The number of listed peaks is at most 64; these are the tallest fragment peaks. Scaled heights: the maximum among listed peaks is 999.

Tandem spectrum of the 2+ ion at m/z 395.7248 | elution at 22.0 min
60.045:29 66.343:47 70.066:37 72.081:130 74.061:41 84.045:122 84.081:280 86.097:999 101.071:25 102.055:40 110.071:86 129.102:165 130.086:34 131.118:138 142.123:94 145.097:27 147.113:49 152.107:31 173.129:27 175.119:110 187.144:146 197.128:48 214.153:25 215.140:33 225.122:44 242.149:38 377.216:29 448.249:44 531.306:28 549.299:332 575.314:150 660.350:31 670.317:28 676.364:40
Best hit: LQTATTR
Conf.: fairly high
Calculated mass: 789.4345 Da
Precursor mass error: +0.7 ppm
Organism: Saccharomyces cerevisiae
Assigned peaks:
y1 175.119
y3 377.216
y4 448.249
y5 549.299
b2 242.149
b2-NH3 225.122
a2 214.153
immonium T 74.061
immonium Q-NH3 84.045
immonium L/I 86.097
immonium Q 101.071

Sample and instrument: The specimen is from Saccharomyces cerevisiae. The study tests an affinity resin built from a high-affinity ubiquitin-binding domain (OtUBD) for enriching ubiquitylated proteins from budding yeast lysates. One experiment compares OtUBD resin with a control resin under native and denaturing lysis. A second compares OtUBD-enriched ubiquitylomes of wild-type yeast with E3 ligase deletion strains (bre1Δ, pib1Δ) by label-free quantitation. Experimental condition: material: whole cell lysate, affinity pulldown eluate; medium: YPD; time: mid-exponential phase. Proteins were subjected to digestion with trypsin. The peptides were measured on Q Exactive.